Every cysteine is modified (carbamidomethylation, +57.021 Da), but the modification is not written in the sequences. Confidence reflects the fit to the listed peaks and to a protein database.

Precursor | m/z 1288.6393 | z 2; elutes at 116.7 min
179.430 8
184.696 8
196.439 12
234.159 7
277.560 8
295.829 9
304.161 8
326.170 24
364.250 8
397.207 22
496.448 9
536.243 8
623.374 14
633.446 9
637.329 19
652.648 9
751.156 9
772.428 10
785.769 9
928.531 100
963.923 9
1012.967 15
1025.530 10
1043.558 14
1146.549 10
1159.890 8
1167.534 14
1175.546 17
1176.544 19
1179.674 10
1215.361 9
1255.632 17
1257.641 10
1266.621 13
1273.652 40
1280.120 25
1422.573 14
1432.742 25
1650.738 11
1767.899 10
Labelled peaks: 304.161 = y2+; 928.531 = y8+; 1043.558 = y9+; 1273.652 = y11+; 637.329 = y11++; 1012.967 = y17++; 1175.546 = y20++; 623.374 = b6+; 1025.530 = b9+; 1255.632 = y11-H2O+; 1280.120 = parent-NH3++; 326.170 = internal-PVE; 397.207 = internal-PVEA
Sequence: LLPVEALCEYDTEDGQILRGER
Reliability: 0.90
Also possible: none
Chemical formula: C110H178N30O39S | Theoretical neutral mass: 2575.2588 Da | Mass error: +2.0 ppm | Order taken from the database: P3-E5, L7-E9, Y10-D11, T12-E13, G15-G20, E21-R22

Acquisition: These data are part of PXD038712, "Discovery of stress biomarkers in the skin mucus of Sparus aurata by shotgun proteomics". This sample is of Sparus aurata origin. Recorded for this sample: material: skin mucus; treatment: hypoxia. Peptides were generated by digestion with trypsin. Instrument of acquisition: Q Exactive.